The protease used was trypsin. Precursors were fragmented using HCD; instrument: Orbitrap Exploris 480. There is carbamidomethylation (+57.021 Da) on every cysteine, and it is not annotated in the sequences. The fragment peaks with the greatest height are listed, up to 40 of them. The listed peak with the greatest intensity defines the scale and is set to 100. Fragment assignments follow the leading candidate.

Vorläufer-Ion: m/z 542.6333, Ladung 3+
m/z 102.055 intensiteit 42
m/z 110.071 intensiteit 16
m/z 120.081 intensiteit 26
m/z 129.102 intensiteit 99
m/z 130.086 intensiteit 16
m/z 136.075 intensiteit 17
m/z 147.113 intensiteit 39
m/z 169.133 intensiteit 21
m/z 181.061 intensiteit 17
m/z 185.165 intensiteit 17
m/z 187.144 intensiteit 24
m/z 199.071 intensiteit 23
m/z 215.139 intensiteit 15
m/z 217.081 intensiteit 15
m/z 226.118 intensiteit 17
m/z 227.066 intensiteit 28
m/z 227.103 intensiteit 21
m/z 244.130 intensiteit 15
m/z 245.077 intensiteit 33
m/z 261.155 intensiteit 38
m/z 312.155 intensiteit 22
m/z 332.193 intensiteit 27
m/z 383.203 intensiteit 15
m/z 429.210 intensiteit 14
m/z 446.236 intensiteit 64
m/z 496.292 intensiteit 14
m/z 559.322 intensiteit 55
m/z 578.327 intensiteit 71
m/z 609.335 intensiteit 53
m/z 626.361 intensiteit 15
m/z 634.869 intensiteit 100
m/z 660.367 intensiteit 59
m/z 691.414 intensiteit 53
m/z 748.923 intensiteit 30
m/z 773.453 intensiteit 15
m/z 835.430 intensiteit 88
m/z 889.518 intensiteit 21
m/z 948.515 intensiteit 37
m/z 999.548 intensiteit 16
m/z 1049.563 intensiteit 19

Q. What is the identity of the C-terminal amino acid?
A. Lysine, K.

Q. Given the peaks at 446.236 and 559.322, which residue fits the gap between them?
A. Subtraction gives 113.086, which matches the residue mass of leucine or isoleucine (L/I) (113.084).

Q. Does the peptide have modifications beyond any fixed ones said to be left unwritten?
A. No, none to report.

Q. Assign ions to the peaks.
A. 102.055 a(1) | 129.102 y(1)-18 | 130.086 y(1)-17 | 147.113 y(1) | 187.144 internal LT-28 | 215.139 internal LT | 217.081 a(2) | 227.066 b(2)-18 | 227.103 internal PE | 244.130 y(2)-17 | 245.077 b(2) | 261.155 y(2) | 332.193 y(3) | 383.203 internal RPE | 429.210 y(4)-17 | 446.236 y(4) | 559.322 y(5) | 578.327 y(10)(2+) | 609.335 b(5)-18 | 626.361 y(11)-17(2+) | 634.869 y(11)(2+) | 660.367 y(6) | 691.414 y(12)(2+) | 748.923 y(13)(2+) | 773.453 y(7) | 835.430 b(7)-18 | 948.515 b(8)-18 | 999.548 y(9) | 1049.563 b(9)-18

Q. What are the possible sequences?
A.
1. EDILRPELTLNANK (0.99)

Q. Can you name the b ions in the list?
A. b2.

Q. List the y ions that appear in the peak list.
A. y1, y2, y3, y4, y5, y6, y7, y9, y10, y11, y12 and y13.

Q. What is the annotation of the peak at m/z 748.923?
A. At m/z 748.923 the ion is y(13)(2+), which denotes the last 13 residues (DILRPELTLNANK), charge 2+.

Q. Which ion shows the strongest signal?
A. That's y(11)(2+) at m/z 634.869, in other words the last 11 residues (LRPELTLNANK), charge 2+.